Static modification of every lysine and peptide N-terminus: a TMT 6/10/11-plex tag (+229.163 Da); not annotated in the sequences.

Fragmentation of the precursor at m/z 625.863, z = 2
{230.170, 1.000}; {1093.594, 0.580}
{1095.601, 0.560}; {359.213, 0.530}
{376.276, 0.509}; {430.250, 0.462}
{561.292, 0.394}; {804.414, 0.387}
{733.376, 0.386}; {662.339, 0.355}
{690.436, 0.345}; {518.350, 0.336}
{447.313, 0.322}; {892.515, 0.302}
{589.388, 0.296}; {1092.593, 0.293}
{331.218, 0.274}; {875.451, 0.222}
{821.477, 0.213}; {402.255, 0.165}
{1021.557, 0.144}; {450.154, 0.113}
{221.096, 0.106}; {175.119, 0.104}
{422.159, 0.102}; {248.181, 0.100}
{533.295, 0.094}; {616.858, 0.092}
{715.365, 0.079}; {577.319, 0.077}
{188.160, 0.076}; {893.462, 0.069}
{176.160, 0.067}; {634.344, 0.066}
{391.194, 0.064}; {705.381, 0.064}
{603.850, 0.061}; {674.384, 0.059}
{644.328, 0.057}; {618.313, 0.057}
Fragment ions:
376.276: y1
447.313: y2
518.350: y3
589.388: y4
690.436: y5
821.477: y6
892.515: y7
359.213: b1
430.250: b2
561.292: b3
662.339: b4
733.376: b5
804.414: b6
875.451: b7
644.328: b4-H2O
715.365: b5-H2O
331.218: a1
402.255: a2
533.295: a3
634.344: a4
705.381: a5
616.858: prec-H2O++
230.170: tag ion
Ranked matches:
1. EAMTAAAK (firm, 99%)
Molecular formula: C48[13C]8H97N11[15N]2O16S
Theoretical neutral mass: 1249.7106 Da
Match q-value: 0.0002
From protein: LD44824p (vlc, Q7K1T1)
Position in protein: 569-576
Order not fixed by the main ion series: none

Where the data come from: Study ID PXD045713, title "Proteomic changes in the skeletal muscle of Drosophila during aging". The sample under study is from Drosophila melanogaster. Conditions of this sample: run type: fraction series; strain: w1118; material: thorax (skeletal muscle), male; mixed conditions: age 1 week and 8 weeks; fraction: 15. The protease here was trypsin. Precursors were fragmented using HCD; instrument: Orbitrap Fusion.